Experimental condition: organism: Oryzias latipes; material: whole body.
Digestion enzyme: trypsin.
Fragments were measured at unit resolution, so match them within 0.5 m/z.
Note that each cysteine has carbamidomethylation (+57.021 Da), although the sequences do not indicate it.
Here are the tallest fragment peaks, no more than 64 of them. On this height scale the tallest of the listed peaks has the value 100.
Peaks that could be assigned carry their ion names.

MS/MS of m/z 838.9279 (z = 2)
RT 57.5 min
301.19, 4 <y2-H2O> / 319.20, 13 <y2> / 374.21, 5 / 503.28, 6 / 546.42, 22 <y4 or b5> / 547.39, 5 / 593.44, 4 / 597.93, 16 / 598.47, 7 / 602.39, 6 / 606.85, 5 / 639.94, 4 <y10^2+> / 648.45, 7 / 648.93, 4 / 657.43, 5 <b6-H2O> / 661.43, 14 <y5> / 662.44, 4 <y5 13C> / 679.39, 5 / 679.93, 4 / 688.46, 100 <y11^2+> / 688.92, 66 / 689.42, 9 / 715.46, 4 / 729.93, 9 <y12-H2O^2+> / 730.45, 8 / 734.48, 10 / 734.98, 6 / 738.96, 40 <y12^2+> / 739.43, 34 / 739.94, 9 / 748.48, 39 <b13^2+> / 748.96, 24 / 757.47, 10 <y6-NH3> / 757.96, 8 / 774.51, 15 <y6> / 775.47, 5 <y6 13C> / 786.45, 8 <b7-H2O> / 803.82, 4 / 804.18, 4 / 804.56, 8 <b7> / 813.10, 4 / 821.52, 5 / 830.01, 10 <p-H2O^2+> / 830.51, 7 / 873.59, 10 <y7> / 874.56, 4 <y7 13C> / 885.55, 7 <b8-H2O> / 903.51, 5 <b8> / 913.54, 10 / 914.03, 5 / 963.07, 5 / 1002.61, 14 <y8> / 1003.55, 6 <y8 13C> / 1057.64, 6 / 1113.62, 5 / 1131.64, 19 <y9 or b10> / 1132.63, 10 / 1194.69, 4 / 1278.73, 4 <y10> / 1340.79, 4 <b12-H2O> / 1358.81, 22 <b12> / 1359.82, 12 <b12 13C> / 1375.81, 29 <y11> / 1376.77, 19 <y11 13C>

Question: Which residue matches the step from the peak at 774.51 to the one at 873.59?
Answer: A gap of 99.08 fits valine (V), residue mass 99.07.

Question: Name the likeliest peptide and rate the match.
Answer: SLTPFEEVIDKVHY
Posterior probability: 0.99

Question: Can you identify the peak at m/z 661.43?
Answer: m/z 661.43 is labelled y5, which refers to the last 5 residues (DKVHY), charge 1+.

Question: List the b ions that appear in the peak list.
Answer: b7, b8, b12 and b13.

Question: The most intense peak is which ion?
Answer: You are looking at y11^2+ at m/z 688.46, which corresponds to the last 11 residues (PFEEVIDKVHY), charge 2+.